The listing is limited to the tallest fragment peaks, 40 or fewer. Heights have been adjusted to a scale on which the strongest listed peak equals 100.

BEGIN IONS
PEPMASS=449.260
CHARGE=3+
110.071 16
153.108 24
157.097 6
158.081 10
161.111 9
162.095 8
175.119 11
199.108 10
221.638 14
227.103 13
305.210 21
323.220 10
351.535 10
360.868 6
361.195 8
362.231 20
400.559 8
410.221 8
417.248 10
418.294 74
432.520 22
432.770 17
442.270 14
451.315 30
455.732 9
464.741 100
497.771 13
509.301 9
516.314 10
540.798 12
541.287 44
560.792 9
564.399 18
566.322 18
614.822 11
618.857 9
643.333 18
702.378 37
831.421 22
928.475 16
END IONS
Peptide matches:
#1 [iTRAQ8plex]-IPEGEVLER	99%
Mods: an iTRAQ 8-plex tag on the N-terminus; Explained intensity: 42%; Cleavages seen: 6 of 8; From protein: Uncharacterized protein (PTTT1_LOCUS44620, A0A8J9X8T6); Protein positions: 468-476; Precursor neutral mass: 1344.758 Da; Residues whose order the peaks leave open: G4-E5, L7-E8
Assignments:
175.119,y1
305.210,cleaved tag
417.248,y3
418.294,b1
455.732,y8-H2O++
464.741,y8++
516.314,y4
702.378,y6
831.421,y7
928.475,y8

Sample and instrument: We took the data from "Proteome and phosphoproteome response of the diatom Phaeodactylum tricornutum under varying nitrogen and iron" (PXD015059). Biological source: Phaeodactylum tricornutum. Experimental condition: material: cells. The enzyme used for digestion was trypsin. Recorded on LTQ Orbitrap Velos.